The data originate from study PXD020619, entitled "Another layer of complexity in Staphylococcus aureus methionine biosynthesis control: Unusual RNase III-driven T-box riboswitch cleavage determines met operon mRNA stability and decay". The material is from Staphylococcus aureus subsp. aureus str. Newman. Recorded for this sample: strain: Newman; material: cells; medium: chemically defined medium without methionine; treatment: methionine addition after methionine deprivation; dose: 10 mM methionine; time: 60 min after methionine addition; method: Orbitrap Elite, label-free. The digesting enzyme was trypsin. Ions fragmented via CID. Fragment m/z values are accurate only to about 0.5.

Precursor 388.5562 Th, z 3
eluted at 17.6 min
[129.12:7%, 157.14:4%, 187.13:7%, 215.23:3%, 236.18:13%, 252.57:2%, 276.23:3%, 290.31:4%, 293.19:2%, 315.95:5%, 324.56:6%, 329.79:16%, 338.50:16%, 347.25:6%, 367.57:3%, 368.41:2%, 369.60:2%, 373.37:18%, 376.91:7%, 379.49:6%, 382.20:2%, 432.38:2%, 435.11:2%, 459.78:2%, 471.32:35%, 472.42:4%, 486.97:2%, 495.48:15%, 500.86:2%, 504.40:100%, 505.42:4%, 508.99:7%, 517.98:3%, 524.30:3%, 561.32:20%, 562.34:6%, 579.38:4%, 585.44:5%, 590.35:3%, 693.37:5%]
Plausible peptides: {"GVAHLTNPQVK": 0.99}
Modifications: none
Monoisotopic mass: 1162.6459 Da
Precursor mass error: +0.8 ppm
Backbone bonds with an ion: 3 of 10
Neutral mass: 1162.647 Da
Stretches of unproven order: G1-V2, A3-T6, P8-K11
Explained peaks:
[129.12:7% = ?, 157.14:4% = b2, 187.13:7% = ?, 215.23:3% = ?, 236.18:13% = y4++, 252.57:2% = ?, 276.23:3% = ?, 290.31:4% = b6++, 293.19:2% = y5++, 315.95:5% = ?, 324.56:6% = ?, 329.79:16% = ?, 338.50:16% = b7-H2O++, 347.25:6% = ?, 367.57:3% = ?, 368.41:2% = ?, 369.60:2% = ?, 373.37:18% = ?, 376.91:7% = ?, 379.49:6% = ?, 382.20:2% = ?, 432.38:2% = ?, 435.11:2% = ?, 459.78:2% = ?, 471.32:35% = y4, 472.42:4% = y4 13C, 486.97:2% = ?, 495.48:15% = y9-H2O++, 500.86:2% = ?, 504.40:100% = y9++, 505.42:4% = ?, 508.99:7% = ?, 517.98:3% = ?, 524.30:3% = ?, 561.32:20% = b6-H2O, 562.34:6% = b6-H2O 13C, 579.38:4% = b6, 585.44:5% = y5, 590.35:3% = ?, 693.37:5% = b7]